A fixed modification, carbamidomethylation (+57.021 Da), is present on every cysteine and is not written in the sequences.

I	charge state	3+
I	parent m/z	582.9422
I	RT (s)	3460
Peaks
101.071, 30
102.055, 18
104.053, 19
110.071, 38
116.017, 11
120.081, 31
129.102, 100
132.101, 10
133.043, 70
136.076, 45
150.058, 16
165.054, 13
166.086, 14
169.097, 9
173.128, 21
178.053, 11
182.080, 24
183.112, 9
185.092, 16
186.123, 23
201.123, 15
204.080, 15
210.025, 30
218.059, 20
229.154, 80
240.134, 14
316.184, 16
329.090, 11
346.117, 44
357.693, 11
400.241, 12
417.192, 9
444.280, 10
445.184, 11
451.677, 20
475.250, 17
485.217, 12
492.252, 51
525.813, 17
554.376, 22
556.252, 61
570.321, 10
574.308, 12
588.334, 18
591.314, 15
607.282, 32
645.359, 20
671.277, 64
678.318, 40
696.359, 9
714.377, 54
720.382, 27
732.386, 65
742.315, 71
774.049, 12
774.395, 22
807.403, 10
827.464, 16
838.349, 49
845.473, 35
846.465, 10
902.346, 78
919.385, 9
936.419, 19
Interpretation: KTSASIGSLCADARM(ox)Y
Posterior probability: 99%
Modifications: oxidation on M15 | Precursor error: -1.6 ppm | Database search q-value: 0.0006 | From protein: Myelin proteolipid protein (PLP1, P60201) | Protein positions: 192-207 | Neutral mass: 1745.805 Da | Order taken from the database: K1-S5, R14-M15
Peak assignments: [(182.08, "y1"), (485.22, "y3"), (556.25, "y4"), (671.28, "y5"), (742.32, "y6"), (902.35, "y7"), (451.68, "y7 2+"), (475.25, "b5"), (588.33, "b6"), (645.36, "b7"), (732.39, "b8"), (845.47, "b9"), (492.25, "y4-CH4SO"), (607.28, "y5-CH4SO"), (678.32, "y6-CH4SO"), (838.35, "y7-CH4SO"), (570.32, "b6-H2O"), (714.38, "b8-H2O"), (357.69, "b8-H2O 2+"), (827.46, "b9-H2O"), (104.05, "immonium M"), (133.04, "immonium C(cam)"), (136.08, "immonium Y")]

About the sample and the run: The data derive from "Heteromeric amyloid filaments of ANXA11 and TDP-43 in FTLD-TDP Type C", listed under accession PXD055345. The sample under study is from Homo sapiens. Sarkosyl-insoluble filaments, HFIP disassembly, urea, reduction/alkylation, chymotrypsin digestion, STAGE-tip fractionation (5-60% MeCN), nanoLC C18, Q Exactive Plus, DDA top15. Sample conditions: material: prefrontal cortex, sarkosyl-insoluble filament extract; clinical group: FTLD-TDP type C; extract: sarkosyl-insoluble, chymotrypsin digest; fraction: 3. Proteolysis: chymotrypsin. The mass spectrometer used was Q Exactive Plus, with HCD as the fragmentation method.